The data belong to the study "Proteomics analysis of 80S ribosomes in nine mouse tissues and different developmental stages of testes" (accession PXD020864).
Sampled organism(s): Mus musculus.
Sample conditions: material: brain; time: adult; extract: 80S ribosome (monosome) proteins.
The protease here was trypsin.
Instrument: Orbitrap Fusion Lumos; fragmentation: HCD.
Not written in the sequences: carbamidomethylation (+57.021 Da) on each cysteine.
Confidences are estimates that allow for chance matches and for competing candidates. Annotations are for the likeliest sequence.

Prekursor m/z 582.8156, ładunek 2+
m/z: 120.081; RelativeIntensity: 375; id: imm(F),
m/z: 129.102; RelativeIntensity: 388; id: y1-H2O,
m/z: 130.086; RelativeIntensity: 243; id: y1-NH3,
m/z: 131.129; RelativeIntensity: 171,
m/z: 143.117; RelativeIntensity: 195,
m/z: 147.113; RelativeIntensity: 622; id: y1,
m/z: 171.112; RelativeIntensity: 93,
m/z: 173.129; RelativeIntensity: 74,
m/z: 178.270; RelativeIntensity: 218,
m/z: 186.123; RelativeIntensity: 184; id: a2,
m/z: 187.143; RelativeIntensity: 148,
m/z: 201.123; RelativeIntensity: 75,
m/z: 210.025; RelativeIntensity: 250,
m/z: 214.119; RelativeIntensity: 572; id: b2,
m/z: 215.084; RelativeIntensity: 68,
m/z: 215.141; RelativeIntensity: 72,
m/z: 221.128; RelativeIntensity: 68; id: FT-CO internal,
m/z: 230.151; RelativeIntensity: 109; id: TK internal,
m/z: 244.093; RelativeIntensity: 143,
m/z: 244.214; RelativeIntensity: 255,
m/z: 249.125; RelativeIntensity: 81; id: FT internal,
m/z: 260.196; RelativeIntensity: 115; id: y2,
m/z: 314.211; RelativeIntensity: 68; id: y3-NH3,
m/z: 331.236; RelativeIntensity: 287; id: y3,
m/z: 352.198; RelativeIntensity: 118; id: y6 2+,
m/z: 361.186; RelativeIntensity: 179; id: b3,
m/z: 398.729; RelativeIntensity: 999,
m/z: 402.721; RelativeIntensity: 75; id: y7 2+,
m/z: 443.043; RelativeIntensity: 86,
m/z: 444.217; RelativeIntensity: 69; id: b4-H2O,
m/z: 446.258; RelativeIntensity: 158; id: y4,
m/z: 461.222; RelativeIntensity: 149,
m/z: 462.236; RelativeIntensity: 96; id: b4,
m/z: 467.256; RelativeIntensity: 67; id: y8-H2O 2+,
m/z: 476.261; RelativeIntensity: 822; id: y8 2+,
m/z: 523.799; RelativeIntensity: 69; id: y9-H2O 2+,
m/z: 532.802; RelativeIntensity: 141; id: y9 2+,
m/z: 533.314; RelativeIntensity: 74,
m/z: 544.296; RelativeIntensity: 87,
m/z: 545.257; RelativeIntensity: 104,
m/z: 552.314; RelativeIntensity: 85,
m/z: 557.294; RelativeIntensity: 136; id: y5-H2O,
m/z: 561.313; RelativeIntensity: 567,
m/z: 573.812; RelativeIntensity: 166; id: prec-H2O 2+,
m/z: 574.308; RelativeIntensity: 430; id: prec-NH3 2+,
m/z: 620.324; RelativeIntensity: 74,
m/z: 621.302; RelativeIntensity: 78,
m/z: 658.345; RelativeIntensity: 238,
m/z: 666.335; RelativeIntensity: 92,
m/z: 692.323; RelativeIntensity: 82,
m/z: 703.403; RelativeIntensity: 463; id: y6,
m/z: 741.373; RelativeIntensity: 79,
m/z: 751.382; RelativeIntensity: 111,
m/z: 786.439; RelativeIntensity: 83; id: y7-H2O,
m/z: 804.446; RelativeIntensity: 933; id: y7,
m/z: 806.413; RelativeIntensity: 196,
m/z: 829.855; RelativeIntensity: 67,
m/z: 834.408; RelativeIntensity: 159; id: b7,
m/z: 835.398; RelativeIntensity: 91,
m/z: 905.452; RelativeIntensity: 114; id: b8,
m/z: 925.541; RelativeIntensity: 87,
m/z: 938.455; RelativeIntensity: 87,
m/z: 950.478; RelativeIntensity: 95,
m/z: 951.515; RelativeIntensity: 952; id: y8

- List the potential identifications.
  [+43.0058]-GIFTKEDALK
Confidence: 0.90

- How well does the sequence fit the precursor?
  Computed m/z 582.8166, giving -1.7 ppm error.